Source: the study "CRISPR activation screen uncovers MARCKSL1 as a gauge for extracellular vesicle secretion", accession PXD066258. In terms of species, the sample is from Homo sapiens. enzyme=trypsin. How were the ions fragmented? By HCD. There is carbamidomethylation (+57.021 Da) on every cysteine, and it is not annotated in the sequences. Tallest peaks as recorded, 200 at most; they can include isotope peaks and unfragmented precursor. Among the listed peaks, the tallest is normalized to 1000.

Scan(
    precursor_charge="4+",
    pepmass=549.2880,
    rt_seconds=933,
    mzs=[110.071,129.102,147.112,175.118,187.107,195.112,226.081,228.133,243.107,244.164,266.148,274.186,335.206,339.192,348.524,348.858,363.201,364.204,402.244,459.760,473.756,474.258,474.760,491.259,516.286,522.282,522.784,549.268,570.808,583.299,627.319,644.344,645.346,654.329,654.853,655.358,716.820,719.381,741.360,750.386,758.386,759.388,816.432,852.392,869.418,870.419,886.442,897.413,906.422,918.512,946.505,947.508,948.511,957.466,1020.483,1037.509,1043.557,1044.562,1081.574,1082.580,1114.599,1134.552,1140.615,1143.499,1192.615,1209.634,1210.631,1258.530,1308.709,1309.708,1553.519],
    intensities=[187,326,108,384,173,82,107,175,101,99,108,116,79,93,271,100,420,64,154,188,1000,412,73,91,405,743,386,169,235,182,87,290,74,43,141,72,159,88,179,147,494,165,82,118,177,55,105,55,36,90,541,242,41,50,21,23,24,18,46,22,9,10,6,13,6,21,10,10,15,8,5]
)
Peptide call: VQEKQHPVPPPAQNQNQVR
Confidence in the match: 99%
Mods: none | Molecular formula: C94H152N32O29 | Mass error: -7.9 ppm | Intensity explained: 79% | Backbone bonds with an ion: 12 of 18 | From protein: Zyxin (ZYX, Q15942) | Position in protein: 325-343
Peak identities: y1+ 175.118, y2+ 274.186, y3+ 402.244, y4+ 516.286, y5+ 644.344, y6+ 758.386, y7+ 886.442, b2+ 228.133, b6+ 750.386, b8+ 946.505, b8++ 473.756, b9+ 1043.557, b9++ 522.282, b9+++ 348.524, b10+ 1140.615, b10++ 570.808, b12+ 1308.709, b12++ 654.853, y5-NH3+ 627.319, y6-NH3+ 741.360, y7-NH3+ 869.418, y9-NH3+ 1037.509, y10-NH3+ 1134.552, a8+ 918.512, int(PP) 195.112, int(QN) 243.107, int(PPA) 266.148, int(PPPA) 363.201, int(PPPAQ) 491.259, imm H 110.071, b9+++ M+1 348.858, int(PPPA) M+1 364.204, b8++ M+1 474.258, b8++ M+2 474.760, b9++ M+1 522.784, y5+ M+1 645.346, b12++ M+1 655.358, y6+ M+1 759.388, y7-NH3+ M+1 870.419, b8+ M+1 947.508, b8+ M+2 948.511, b9+ M+1 1044.562, b12+ M+1 1309.708